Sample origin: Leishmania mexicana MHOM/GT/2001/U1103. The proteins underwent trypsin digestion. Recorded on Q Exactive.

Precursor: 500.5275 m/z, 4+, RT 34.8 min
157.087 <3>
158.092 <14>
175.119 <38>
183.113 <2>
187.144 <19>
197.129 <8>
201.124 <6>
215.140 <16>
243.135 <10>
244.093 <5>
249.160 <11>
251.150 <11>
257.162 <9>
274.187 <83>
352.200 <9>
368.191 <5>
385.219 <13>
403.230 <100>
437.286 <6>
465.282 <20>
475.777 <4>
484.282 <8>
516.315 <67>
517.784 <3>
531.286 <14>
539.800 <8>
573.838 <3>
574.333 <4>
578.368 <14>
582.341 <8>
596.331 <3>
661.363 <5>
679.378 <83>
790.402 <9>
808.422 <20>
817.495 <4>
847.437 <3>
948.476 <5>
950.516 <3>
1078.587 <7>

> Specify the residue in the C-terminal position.
Arginine, symbol R.

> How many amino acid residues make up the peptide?
Residue count: 16.

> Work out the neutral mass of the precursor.
(m/z − 1.00728) × 4 = 1998.081 Da.

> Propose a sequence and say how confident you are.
{"ITLHLKEDQLEYLEVR": "99%"}

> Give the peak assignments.
158.092 (y1-NH3), 175.119 (y1), 187.144 (a2), 197.129 (b2-H2O), 215.140 (b2), 243.135 (LE internal), 244.093 (DQ internal), 251.150 (LH internal), 257.162 (y2-NH3), 274.187 (y2), 352.200 (TLH internal), 385.219 (y3-H2O), 403.230 (y3), 437.286 (a4), 465.282 (b4), 516.315 (y4), 531.286 (b9-NH3(2+)), 539.800 (b9(2+)), 578.368 (b5), 661.363 (y5-H2O), 679.378 (y5), 790.402 (y6-H2O), 808.422 (y6), 817.495 (b7-H2O), 1078.587 (b9)

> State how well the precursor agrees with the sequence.
The error is +1.2 ppm relative to the theoretical m/z of 500.5269.

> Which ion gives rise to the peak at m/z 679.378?
m/z 679.378 is identified as y5, representing the last 5 residues (YLEVR), charge 1+.

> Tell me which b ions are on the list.
b2, b4, b5 and b9.